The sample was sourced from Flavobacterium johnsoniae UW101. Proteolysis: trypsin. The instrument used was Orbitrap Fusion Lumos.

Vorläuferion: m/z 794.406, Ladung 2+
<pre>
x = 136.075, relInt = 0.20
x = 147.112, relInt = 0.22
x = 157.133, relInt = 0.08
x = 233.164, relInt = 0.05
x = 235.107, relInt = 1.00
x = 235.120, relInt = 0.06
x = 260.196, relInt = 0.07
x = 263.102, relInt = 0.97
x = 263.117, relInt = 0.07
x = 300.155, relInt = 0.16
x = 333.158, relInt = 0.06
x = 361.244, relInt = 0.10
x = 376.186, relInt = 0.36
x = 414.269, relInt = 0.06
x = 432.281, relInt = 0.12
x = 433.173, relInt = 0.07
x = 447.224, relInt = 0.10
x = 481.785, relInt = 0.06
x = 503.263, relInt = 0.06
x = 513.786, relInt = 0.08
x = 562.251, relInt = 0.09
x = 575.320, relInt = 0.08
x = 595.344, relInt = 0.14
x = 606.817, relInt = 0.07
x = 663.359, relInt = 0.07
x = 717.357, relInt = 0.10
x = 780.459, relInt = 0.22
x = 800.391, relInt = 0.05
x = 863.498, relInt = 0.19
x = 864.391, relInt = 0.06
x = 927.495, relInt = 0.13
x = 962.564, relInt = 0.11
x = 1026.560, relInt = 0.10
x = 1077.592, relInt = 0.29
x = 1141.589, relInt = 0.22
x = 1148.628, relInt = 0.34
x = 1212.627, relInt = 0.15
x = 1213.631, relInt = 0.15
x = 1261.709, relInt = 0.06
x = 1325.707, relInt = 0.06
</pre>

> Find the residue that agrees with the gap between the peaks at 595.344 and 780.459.
The gap comes to 185.115. The residue that fits is lysine (K) with carbamidomethylation, residue mass 185.116.

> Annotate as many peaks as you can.
y1 (147.112); y2 (260.196); y3 (361.244); y4 (432.281); y5 (595.344); y6 (780.459); y7 (927.495); y8 (1026.560); y8++ (513.786); y9 (1141.589); y10 (1212.627); y10++ (606.817); y11 (1325.707); y11++ (663.359); b2 (263.102); b3 (376.186); b4 (447.224); b5 (562.251); y4-H2O (414.269); y7-CH4SO (863.498); y8-CH4SO (962.564); y8-CH4SO++ (481.785); y9-CH4SO (1077.592); y10-CH4SO (1148.628); y11-CH4SO (1261.709); a2 (235.107); internal LAD (300.155); internal M(+15.99)K(+57.02) (333.158); internal ADVM(+15.99) (433.173); immonium Y (136.075); y10 13C (1213.631)

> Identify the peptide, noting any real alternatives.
{"DFLADVM(+15.99)K(+57.02)YATIK": "fairly high"}

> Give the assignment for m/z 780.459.
mz=780.459; ion=y6; description=the last 6 residues (KYATIK), charge 1+

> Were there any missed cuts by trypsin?
There are none.

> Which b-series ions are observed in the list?
b2, b3, b4 and b5.

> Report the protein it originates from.
Porin (Fjoh_1779, A5FJ03), residues 155 to 167.